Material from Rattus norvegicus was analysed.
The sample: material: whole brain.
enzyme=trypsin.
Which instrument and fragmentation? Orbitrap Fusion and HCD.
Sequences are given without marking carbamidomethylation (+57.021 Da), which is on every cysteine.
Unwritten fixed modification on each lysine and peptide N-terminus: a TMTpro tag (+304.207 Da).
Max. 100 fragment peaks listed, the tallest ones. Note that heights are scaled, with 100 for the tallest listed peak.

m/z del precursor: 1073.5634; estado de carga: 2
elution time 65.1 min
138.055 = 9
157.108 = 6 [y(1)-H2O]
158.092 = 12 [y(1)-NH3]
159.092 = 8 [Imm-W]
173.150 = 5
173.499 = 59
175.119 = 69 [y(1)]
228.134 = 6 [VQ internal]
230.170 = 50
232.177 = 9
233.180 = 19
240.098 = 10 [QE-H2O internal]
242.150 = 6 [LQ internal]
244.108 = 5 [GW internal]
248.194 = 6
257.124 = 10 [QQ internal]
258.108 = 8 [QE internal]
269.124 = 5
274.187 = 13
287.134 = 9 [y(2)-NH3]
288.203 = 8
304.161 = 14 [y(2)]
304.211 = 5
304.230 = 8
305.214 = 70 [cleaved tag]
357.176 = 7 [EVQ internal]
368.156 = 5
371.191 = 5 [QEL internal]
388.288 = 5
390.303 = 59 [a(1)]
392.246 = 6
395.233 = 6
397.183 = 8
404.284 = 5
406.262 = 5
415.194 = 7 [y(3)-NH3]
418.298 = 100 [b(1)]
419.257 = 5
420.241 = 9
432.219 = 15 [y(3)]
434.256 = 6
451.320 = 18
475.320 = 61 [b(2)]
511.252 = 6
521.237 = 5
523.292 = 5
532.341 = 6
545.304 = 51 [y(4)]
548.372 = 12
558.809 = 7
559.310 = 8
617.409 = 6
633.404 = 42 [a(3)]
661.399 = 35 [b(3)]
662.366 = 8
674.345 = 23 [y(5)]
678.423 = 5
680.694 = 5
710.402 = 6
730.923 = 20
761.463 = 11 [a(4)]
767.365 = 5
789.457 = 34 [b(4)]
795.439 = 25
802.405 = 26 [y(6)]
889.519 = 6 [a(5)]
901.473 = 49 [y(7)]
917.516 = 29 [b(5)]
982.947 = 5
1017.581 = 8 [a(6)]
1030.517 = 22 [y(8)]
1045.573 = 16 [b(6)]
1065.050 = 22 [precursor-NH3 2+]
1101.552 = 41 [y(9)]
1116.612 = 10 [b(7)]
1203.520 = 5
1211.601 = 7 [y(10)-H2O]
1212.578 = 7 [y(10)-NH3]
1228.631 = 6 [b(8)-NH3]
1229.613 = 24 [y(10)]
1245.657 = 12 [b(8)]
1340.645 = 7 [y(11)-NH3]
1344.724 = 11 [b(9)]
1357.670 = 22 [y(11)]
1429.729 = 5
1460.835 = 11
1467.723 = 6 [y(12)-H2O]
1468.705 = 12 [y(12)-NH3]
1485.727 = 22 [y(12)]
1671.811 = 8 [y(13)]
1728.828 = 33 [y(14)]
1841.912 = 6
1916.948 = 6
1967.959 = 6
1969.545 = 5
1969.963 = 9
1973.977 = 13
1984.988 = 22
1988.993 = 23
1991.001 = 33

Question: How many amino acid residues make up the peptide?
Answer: Residue count: 15.

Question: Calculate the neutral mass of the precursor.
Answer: It comes to 2145.112 Da, via (m/z − 1.00728) × 2.

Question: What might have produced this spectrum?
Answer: LGWQQQAEVQELQER (99%)

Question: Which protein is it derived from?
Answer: RCG42525 (Mtus2, A6K190), residues 78 to 92.

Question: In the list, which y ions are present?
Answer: y1, y2, y3, y4, y5, y6, y7, y8, y9, y10, y11, y12, y13 and y14.

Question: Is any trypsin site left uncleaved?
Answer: No missed sites.

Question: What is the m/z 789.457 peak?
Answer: The peak at m/z 789.457 is the ion b(4), which here means the first 4 residues (LGWQ), charge 1+.